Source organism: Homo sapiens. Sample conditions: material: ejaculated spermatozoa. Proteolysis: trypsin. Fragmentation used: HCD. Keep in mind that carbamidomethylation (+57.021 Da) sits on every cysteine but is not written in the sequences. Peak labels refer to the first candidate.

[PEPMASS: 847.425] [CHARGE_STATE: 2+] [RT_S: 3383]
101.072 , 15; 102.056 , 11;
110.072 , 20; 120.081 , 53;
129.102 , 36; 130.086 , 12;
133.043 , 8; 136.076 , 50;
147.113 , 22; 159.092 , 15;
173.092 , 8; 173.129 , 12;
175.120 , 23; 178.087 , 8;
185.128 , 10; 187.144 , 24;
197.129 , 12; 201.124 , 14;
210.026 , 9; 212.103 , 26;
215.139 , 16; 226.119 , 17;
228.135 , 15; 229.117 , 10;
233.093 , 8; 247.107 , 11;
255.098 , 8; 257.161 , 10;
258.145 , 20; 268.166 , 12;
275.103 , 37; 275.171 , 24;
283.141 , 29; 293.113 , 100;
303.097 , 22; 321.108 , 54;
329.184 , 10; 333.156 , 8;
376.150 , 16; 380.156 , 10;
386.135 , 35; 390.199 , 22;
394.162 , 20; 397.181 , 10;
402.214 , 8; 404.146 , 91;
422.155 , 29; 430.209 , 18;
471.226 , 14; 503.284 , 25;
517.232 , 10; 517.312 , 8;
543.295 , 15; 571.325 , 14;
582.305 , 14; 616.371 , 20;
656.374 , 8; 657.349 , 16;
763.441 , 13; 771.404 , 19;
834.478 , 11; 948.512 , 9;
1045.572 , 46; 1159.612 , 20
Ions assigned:
  147.113 y1
  275.171 y2
  390.199 y3
  503.284 y4
  616.371 y5
  763.441 y6
  834.478 y7
  948.512 y8
  1045.572 y9
  1159.612 y10
  321.108 b2
  422.155 b3
  129.102 y1-H2O
  130.086 y1-NH3
  257.161 y2-H2O
  258.145 y2-NH3
  303.097 b2-H2O
  404.146 b3-H2O
  517.232 b4-H2O
  293.113 a2
  394.162 a3
  187.144 int TI-CO
  197.129 int TI-H2O
  201.124 int LD-CO
  212.103 int NP
  215.139 int TI
  228.135 int IN
  229.117 int LD
  283.141 int PNA
  329.184 int TIN
  333.156 int NAF
  397.181 int NPNA
  430.209 int PNAF
  543.295 int PNAFL
  656.374 int PNAFLL
  101.072 imm Q
  120.081 imm F
  136.076 imm Y
Suggested sequence: [Acetyl]-DYTINPNAFLLDQK
Match probability: 99%
Competing matches: nothing close
Chemical formula: C77H116N18O25; Observed mass: 1692.835 Da; Stretches of unproven order: D1-Y2